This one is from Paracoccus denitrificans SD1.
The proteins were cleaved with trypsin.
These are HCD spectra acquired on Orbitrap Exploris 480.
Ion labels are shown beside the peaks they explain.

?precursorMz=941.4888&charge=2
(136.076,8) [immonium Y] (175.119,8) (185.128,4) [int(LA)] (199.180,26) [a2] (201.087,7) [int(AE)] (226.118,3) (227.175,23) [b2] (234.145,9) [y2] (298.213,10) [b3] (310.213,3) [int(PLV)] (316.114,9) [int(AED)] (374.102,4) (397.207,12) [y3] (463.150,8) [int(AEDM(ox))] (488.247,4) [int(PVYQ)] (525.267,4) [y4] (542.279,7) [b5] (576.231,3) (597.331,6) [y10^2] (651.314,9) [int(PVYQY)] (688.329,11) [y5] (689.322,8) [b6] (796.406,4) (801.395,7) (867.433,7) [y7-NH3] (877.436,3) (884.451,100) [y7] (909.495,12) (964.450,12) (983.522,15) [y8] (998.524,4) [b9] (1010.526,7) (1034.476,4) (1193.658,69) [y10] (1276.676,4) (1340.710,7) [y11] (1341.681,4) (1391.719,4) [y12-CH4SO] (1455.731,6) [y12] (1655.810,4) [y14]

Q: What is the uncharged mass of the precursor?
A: Evaluating 2 × (m/z − 1.00728) gives 1880.963 Da.

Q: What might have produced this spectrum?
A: ILAEDM(ox)PLVPVYQYSK (very strong, 99%)

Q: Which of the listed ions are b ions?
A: b2, b3, b5, b6 and b9.